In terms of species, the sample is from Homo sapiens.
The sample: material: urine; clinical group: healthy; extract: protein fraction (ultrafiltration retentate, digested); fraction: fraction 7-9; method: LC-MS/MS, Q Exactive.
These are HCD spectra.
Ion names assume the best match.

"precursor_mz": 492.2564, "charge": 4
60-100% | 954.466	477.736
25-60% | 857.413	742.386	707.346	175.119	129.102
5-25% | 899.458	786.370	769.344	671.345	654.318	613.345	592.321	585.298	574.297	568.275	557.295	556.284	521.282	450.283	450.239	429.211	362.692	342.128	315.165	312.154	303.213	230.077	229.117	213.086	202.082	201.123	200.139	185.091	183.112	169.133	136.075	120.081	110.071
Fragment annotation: 175.119 y1; 303.213 y2; 450.283 y3; 613.345 y4; 742.386 y5; 857.413 y6; 429.211 y6^2; 954.466 y7; 477.736 y7^2; 229.117 b2; 585.298 b5; 899.458 b8; 362.692 y5-H2O^2; 568.275 b5-NH3; 201.123 a2; 315.165 a3; 185.091 int PD-CO; 202.082 int SN; 213.086 int PD; 230.077 int DN; 342.128 int PDE; 120.081 imm F; 136.075 imm Y
Leading candidate: LDNNKISNIPDEYFKR [confident]
Mods: none | Chemical formula: C87H136N24O28 | Mass error: +0.5 ppm | Explained intensity: 68% | Source protein: Lumican (LUM, P51884) | Location: 212-227 | Species: Homo sapiens